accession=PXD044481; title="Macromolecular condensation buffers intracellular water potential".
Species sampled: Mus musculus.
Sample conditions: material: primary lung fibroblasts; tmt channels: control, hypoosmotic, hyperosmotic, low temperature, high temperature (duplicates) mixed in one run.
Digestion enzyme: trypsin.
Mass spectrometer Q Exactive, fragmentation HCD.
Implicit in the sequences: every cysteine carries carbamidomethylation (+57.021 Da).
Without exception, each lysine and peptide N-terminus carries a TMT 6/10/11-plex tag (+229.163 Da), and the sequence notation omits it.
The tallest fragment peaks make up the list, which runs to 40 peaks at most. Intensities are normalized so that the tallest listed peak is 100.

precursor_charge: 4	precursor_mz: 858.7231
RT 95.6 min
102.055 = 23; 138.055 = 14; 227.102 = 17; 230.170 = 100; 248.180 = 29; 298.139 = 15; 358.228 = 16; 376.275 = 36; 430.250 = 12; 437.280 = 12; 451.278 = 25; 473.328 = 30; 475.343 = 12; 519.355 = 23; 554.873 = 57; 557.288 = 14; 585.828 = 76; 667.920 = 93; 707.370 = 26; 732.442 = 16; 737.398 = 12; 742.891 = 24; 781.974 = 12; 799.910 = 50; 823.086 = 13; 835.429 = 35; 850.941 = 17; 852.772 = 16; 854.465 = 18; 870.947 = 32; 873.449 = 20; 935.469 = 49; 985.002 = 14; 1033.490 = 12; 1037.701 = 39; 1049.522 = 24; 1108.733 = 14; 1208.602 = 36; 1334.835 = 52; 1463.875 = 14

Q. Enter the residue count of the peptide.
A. Number of residues: 26.

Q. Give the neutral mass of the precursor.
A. By the relation M = (m/z − 1.00728) × 4, M is 3430.863 Da.

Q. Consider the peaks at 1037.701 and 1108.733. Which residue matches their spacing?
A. The gap is 71.032, which matches alanine (A), residue mass 71.037.

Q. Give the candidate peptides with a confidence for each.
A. AENKPGDENANAAEVEPEAPLVVRPK
Conf.: 99%
Competing matches: none close

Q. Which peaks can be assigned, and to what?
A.
| m/z | ion |
|---|---|
| 376.275 | y1 |
| 473.328 | y2 |
| 1037.701 | y7 |
| 519.355 | y7^2 |
| 1108.733 | y8 |
| 554.873 | y8^2 |
| 1334.835 | y10 |
| 667.920 | y10^2 |
| 1463.875 | y11 |
| 732.442 | y11^2 |
| 781.974 | y12^2 |
| 430.250 | b2 |
| 451.278 | b4^2 |
| 585.828 | b7^2 |
| 707.370 | b9^2 |
| 742.891 | b10^2 |
| 799.910 | b11^2 |
| 835.429 | b12^2 |
| 870.947 | b13^2 |
| 935.469 | b14^2 |
| 985.002 | b15^2 |
| 1049.522 | b16^2 |
| 854.465 | parent-NH3^4 |
| 227.102 | internal-EP |
| 298.139 | internal-PEA |
| 102.055 | imm(E) |
| 230.170 | intact tag |

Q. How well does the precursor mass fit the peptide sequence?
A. The calculated m/z equals 858.7239; accordingly, the error equals -0.9 ppm.